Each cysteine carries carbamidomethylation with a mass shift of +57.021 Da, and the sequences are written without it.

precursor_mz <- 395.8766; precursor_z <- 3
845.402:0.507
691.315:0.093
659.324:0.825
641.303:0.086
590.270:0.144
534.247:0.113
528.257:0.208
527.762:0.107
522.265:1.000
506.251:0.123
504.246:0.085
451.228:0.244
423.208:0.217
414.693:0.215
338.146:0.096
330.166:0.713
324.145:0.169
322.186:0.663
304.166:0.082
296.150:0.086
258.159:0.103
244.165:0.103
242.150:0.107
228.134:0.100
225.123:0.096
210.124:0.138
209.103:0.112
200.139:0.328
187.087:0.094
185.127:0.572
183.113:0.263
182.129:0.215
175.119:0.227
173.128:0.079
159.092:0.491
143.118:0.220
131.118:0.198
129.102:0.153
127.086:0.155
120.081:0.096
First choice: IQVWHAEHR[Label:13C(6)15N(4)]
Confidence in the match: 99%
Modifications: a heavy SILAC label on R9 | Formula: C47[13C]6H78N14[15N]4O13 | Precursor mass error: +0.1 ppm | Neutral mass: 1184.608 Da | Order not fixed by the main ion series: I1-Q2
Matched peaks:
imm W	159.092
y1	185.127
internal-QV-CO	200.139
internal-HA	209.103
b2-NH3	225.123
internal-QV	228.134
b2	242.150
internal-WH-CO	296.150
y2	322.186
internal-WH	324.145
y5++	330.166
internal-HAE	338.146
y6-NH3++	414.693
y6++	423.208
y3	451.228
y4	522.265
y8-H2O++	527.762
y8-NH3++	528.257
y5	659.324
y6	845.402

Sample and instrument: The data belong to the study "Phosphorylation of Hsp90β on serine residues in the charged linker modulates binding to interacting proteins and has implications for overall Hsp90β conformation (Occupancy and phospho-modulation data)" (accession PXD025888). organism=Homo sapiens. Which instrument? Orbitrap Fusion.